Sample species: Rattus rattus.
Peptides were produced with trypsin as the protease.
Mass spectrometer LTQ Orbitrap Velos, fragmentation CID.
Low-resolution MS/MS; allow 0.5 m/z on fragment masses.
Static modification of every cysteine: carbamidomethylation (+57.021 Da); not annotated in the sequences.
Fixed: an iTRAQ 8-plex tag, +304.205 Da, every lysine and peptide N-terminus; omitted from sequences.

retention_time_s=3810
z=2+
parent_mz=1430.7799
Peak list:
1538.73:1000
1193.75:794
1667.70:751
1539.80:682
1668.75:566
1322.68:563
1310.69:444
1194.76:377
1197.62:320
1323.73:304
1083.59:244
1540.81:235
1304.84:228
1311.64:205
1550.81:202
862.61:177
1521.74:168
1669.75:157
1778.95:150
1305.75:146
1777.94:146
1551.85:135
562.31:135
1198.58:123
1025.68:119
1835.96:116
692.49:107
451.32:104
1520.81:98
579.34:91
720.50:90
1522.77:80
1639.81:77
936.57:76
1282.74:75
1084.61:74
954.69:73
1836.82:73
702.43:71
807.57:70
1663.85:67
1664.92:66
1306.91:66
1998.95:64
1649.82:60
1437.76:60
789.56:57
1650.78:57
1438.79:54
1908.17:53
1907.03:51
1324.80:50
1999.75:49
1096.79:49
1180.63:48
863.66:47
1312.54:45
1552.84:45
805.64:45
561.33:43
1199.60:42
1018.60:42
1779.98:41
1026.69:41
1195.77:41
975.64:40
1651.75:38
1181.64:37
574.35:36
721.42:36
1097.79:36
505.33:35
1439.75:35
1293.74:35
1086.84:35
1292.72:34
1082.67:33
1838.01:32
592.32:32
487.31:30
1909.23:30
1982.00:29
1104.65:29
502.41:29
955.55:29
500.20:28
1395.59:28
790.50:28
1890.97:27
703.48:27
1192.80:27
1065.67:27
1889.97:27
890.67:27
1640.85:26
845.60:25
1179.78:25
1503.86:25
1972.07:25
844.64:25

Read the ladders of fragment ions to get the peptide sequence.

Converting the precursor at m/z 1430.7799 (2+) to neutral mass gives 2859.545 Da.

y series read C-terminus first; origin at water plus a proton (19.018):
y1 451.32: +432.30 = K(+304.21)
y2 579.34: +128.02 = Q
y3 692.49: +113.15 = L/I
y4 805.64: +113.15 = L/I
y5 862.61: +56.97 = G
y6 1025.68: +163.07 = Y
y7 1096.79: +71.11 = A
y8 1193.75: +96.96 = P
y9 1322.68: +128.93 = E
y10 1437.76: +115.08 = D
y11 1550.81: +113.05 = L/I
y12 1663.85: +113.04 = L/I
y13 1777.94: +114.09 = N
y14 1907.03: +129.09 = E
From the last y ion to the whole peptide (MH+): 953.52 = residues left unassigned

b ions, from the N-terminus, starting at a proton (1.007):
b2 505.33: +504.32 = a gap that could be A + E, or L/I + S, or T + V, after taking off the terminal +304.21
b3 592.32: +86.99 = S
b4 720.50: +128.18 = Q
b5 807.57: +87.07 = S
b7 1083.59: +276.02 = a gap that could be E + F, or E + M(+15.99), or L/I + Y
b8 1197.62: +114.03 = N
b9 1310.69: +113.07 = L/I
b11 1538.73: +228.04 = a gap that could be D + L/I, or E + V, or M + P, or N + N
b12 1667.70: +128.97 = E
b14 1835.96: +168.26 = a gap that could be A + P
b15 1998.95: +162.99 = Y

Joining the ladders at b 807.57 and y 1907.03: 146.96 = F

That gives [504.32]SQSFENLLDEPAYGLLQK; these steps do not settle the rest. Any L could be I.

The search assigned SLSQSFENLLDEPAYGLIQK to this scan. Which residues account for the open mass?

[iTRAQ8plex]-SL accounts for the 504.32 gap (calc. 504.321).
Total: 2859.548 Da calculated, 2859.545 Da from the precursor.

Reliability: very strong, 99%
Peak assignments: 451.32 y1 | 487.31 b2-H2O | 505.33 b2 | 561.33 y2-H2O | 562.31 y2-NH3 | 574.35 b3-H2O | 579.34 y2 | 592.32 b3 | 692.49 y3 | 702.43 b4-H2O | 720.50 b4 | 721.42 b4 isotope | 789.56 b5-H2O | 805.64 y4 | 807.57 b5 | 844.64 y5-H2O | 845.60 y5-NH3 | 862.61 y5 | 863.66 y5 isotope | 936.57 b6-H2O | 1025.68 y6 | 1026.69 y6 isotope | 1065.67 b7-H2O | 1083.59 b7 | 1084.61 b7 isotope | 1096.79 y7 | 1097.79 y7 isotope | 1179.78 b8-H2O | 1180.63 b8-NH3 | 1181.64 b8-NH3 isotope | 1193.75 y8 | 1194.76 y8 isotope | 1197.62 b8 | 1198.58 b8 isotope | 1282.74 a9 | 1292.72 b9-H2O | 1293.74 b9-NH3 | 1304.84 y9-H2O | 1310.69 b9 | 1311.64 b9 isotope | 1322.68 y9 | 1323.73 y9 isotope | 1437.76 y10 | 1438.79 y10 isotope | 1520.81 b11-H2O | 1521.74 b11-NH3 | 1522.77 b11-NH3 isotope | 1538.73 b11 | 1539.80 b11 isotope | 1550.81 y11 | 1551.85 y11 isotope | 1639.81 a12 | 1649.82 b12-H2O | 1663.85 y12 | 1664.92 y12 isotope | 1667.70 b12 | 1668.75 b12 isotope | 1777.94 y13 | 1778.95 y13 isotope | 1835.96 b14 | 1836.82 b14 isotope | 1889.97 y14-NH3 | 1890.97 y14-NH3 isotope | 1907.03 y14 | 1908.17 y14 isotope | 1982.00 b15-NH3 | 1998.95 b15